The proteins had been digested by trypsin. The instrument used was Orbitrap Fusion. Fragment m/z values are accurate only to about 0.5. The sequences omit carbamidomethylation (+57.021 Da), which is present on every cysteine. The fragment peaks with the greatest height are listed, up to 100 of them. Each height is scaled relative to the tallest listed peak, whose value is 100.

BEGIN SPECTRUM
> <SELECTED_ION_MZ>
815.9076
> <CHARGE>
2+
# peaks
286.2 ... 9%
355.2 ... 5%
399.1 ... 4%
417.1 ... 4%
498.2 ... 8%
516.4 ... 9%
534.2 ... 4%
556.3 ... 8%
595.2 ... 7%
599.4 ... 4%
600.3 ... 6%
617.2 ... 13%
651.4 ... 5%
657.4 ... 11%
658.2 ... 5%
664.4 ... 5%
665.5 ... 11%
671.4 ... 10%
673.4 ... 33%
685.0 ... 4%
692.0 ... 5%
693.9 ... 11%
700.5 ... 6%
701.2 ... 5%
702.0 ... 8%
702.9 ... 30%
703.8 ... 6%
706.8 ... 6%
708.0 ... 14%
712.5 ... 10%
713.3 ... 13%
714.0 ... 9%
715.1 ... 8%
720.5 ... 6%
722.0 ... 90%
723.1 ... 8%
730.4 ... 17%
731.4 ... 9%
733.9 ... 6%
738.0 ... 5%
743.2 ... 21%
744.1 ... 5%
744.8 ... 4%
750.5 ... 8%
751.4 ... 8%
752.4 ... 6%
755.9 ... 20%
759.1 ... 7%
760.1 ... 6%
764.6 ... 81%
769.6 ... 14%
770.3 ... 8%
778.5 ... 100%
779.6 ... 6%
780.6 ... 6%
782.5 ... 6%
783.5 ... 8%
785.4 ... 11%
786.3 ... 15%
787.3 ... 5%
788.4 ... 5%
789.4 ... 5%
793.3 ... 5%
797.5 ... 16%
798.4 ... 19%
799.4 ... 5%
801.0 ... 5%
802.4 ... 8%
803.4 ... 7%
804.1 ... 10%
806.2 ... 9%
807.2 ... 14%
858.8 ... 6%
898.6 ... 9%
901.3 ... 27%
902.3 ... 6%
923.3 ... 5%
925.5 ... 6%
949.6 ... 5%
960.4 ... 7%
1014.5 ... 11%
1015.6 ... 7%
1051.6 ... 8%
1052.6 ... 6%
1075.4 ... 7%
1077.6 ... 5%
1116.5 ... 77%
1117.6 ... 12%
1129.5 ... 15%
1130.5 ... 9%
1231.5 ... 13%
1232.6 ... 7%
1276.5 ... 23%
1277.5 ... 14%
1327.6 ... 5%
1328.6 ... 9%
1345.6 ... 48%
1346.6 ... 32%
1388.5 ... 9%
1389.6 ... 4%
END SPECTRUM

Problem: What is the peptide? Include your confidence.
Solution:
1) ILQFDIDDDRNPIG (prob. 0.99)

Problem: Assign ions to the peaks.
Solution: 286.2 is y(3); 556.3 is y(5); 671.4 is y(6); 786.3 is y(7); 901.3 is y(8); 1014.5 is y(9); 1129.5 is y(10); 1276.5 is y(11); 702.9 is y(12)^2+; 355.2 is b(3); 617.2 is b(5); 730.4 is b(6); 960.4 is b(8); 1075.4 is b(9); 1231.5 is b(10); 1345.6 is b(11); 673.4 is b(11)^2+; 722.0 is b(12)^2+; 778.5 is b(13)^2+; 693.9 is y(12)-H2O^2+; 599.4 is b(5)-H2O; 600.3 is b(5)-NH3; 713.3 is b(6)-NH3; 1327.6 is b(11)-H2O; 1328.6 is b(11)-NH3; 807.2 is p-H2O^2+; 731.4 is b(6) isotope; 787.3 is y(7) isotope; 902.3 is y(8) isotope; 1015.6 is y(9) isotope; 1130.5 is y(10) isotope; 1232.6 is b(10) isotope; 1277.5 is y(11) isotope; 1346.6 is b(11) isotope

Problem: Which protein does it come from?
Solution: Phosphoribulokinase/uridine kinase domain-containing protein (KP509_07G068000, A0A8T2UFX7), residues 406 to 419.

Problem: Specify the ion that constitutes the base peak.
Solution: That peak, m/z 778.5, is b(13)^2+: the first 13 residues (ILQFDIDDDRNPI), charge 2+.